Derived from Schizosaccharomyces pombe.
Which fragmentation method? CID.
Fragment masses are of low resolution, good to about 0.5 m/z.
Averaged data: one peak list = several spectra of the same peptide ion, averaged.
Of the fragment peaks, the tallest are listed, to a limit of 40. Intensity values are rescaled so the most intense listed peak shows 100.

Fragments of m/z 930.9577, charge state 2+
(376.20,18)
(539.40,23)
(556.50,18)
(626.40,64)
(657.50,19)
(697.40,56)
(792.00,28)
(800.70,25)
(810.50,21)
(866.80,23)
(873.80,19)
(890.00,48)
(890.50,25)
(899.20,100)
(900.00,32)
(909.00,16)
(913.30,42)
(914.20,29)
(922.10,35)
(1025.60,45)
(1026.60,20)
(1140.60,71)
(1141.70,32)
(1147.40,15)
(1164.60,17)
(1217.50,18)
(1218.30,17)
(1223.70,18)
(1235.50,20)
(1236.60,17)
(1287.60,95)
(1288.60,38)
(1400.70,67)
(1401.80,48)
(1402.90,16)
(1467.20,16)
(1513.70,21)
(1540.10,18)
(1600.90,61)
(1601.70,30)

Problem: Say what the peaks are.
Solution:
* 376.20 = y4
* 539.40 = y5
* 556.50 = b5-H2O
* 626.40 = y6
* 697.40 = y7
* 792.00 = y15-H2O²⁺
* 810.50 = y8
* 922.10 = prec-H2O²⁺
* 1025.60 = y10
* 1026.60 = y10 M+1
* 1140.60 = y11
* 1141.70 = y11 M+1
* 1164.60 = b10
* 1235.50 = b11
* 1236.60 = b11 M+1
* 1287.60 = y12
* 1288.60 = y12 M+1
* 1400.70 = y13
* 1401.80 = y13 M+1
* 1513.70 = y14
* 1600.90 = y15

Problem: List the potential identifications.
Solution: LM[Oxidation]SLLM[Oxidation]DTNLASYASAK (0.99)